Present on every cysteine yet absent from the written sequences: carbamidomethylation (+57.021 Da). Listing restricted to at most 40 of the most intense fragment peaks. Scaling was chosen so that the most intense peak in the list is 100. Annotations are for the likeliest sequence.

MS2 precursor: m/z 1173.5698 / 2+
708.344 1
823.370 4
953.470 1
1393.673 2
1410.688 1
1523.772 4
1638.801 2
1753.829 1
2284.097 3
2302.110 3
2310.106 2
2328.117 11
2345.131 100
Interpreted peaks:
- 953.470: y(8)
- 1410.688: y(12)
- 1523.772: y(13) +I
- 1638.801: y(14) +D
- 1753.829: y(15) +D
- 708.344: b(6)
- 823.370: b(7) +D
- 1393.673: b(12)
Hits: {"[+27.9949]-TGHIRDDISIQEYLTSEANR": "35%"}
Precursor neutral mass: 2345.125 Da

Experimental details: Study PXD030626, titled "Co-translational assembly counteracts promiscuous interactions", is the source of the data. The sample was prepared from Saccharomyces cerevisiae. Sample conditions: material: affinity pull-down eluate. Enzyme: trypsin. The instrument used was Orbitrap Fusion Lumos. Charge deconvolution was applied to those fragments whose charge was readable.